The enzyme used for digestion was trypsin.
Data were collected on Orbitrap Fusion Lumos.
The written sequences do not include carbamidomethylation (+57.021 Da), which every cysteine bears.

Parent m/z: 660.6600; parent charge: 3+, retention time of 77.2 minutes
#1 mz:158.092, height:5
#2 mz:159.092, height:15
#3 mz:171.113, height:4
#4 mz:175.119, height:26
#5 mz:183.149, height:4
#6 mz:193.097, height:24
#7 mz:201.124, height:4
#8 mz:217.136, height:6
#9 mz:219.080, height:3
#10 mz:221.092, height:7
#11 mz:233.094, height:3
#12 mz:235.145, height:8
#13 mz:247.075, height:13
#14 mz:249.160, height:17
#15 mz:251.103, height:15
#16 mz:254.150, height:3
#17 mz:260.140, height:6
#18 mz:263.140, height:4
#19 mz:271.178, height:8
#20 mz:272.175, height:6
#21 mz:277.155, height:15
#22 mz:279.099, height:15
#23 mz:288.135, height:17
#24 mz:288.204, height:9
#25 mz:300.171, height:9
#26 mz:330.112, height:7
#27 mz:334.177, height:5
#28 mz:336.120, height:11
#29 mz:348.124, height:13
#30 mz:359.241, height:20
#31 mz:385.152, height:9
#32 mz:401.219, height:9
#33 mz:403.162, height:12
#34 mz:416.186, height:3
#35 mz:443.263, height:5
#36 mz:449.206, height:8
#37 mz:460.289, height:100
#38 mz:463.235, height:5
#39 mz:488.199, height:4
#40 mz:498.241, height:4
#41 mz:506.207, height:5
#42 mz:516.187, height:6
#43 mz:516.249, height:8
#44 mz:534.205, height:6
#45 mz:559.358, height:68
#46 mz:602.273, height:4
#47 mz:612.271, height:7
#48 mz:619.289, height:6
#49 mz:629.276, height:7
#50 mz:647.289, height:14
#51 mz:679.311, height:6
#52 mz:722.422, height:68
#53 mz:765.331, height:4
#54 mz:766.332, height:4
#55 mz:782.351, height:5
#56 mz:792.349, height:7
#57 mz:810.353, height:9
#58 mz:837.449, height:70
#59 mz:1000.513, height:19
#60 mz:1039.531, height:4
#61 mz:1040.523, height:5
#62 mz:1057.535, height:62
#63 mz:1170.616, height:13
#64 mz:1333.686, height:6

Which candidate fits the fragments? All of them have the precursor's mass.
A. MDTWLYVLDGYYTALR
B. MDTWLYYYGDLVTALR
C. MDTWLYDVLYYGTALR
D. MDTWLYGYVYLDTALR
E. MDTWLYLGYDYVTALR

Option E, MDTWLYLGYDYVTALR. For the b and y ions, the match counts are 11 for A, 12 for B, 11 for C, 11 for D and 16 for E.

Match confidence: 0.99
Fragment ions:
- 158.092: y1-NH3
- 159.092: W immonium
- 171.113: int. LG
- 175.119: y1
- 193.097: int. GY-CO
- 201.124: int. VT
- 219.080: a2
- 221.092: int. GY
- 235.145: int. YV-CO
- 247.075: b2
- 249.160: int. LY-CO
- 251.103: int. YD-CO
- 260.140: int. TW-CO
- 263.140: int. YV
- 271.178: y2-NH3
- 272.175: int. WL-CO
- 277.155: int. LY
- 279.099: int. YD
- 288.135: int. TW
- 288.204: y2
- 300.171: int. WL
- 330.112: b3-H2O
- 334.177: int. YLG
- 336.120: int. GYD
- 348.124: b3
- 359.241: y3
- 385.152: int. DTW-H2O
- 401.219: int. TWL
- 403.162: int. DTW
- 443.263: y4-NH3
- 449.206: int. LGYD
- 460.289: y4
- 463.235: int. WLY
- 506.207: a4
- 516.249: int. DTWL
- 534.205: b4
- 559.358: y5
- 619.289: a5
- 629.276: b5-H2O
- 647.289: b5
- 722.422: y6
- 810.353: b6
- 837.449: y7
- 1000.513: y8
- 1039.531: y9-H2O
- 1057.535: y9
- 1170.616: y10
- 1333.686: y11